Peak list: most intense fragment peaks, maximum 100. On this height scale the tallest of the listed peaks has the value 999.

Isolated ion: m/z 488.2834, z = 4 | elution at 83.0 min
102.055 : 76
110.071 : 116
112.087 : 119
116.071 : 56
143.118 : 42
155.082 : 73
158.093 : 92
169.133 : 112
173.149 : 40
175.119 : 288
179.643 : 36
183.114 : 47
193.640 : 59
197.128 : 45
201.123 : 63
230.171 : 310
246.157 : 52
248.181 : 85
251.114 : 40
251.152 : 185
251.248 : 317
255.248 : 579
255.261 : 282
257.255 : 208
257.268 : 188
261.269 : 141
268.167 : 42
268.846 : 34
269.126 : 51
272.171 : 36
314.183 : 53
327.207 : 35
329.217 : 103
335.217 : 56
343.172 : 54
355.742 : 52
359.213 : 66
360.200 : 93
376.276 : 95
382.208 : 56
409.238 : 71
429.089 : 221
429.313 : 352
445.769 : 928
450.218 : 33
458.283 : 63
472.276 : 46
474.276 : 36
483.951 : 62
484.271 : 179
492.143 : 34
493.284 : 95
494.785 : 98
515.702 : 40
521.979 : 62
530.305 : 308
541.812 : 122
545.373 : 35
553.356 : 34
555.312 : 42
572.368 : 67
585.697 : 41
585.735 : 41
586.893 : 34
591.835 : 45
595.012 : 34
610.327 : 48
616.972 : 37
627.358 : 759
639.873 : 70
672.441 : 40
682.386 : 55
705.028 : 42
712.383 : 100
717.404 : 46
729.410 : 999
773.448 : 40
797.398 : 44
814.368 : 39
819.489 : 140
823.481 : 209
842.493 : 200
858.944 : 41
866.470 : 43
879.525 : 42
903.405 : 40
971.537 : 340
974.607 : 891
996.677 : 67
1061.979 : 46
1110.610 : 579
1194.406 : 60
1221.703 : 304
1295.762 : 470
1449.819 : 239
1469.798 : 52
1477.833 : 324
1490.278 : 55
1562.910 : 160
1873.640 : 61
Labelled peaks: 102.055 immonium E; 112.087 immonium R-NH3; 158.093 y1-NH3; 175.119 y1; 193.640 b1++; 230.171 cleaved tag; 246.157 y2; 251.152 b2++; 268.167 internal-PGI; 314.183 y6++; 343.172 y3-NH3; 360.200 y3; 382.208 internal-PGIN; 474.276 b10+++; 484.271 b2-NH3; 493.284 b11+++; 530.305 y5; 555.312 b7-H2O++; 610.327 y6-NH3; 627.358 y6; 712.383 b4-NH3; 729.410 b4; 823.481 y8; 842.493 b5; 971.537 b6; 1110.610 b7-NH3; 1221.703 y11; 1449.819 y13; 1477.833 b11
Likeliest peptide: (+229.16)-RDLDIERPVPGINAR 0.99
Modified residues: a TMT 6/10/11-plex tag on the N-terminus | Elemental formula: C81[13C]4H145N26[15N]O25 | Precursor error: +1.8 ppm | Residues the ladder does not order: L3-D4, P8-V9

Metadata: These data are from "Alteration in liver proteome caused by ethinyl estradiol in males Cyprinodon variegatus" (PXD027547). Source species: Cyprinodon variegatus. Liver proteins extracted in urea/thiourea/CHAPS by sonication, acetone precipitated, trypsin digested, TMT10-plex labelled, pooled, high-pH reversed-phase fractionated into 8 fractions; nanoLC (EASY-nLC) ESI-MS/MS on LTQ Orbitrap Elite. Sample details: run type: fraction series; material: liver; sex: male; TMT mix: 5 ethinyl estradiol 100 ng/L pools and 5 solvent control (DMSO) pools; time: 7 days exposure. Proteolytic enzyme: trypsin. Spectra were acquired on LTQ Orbitrap Elite.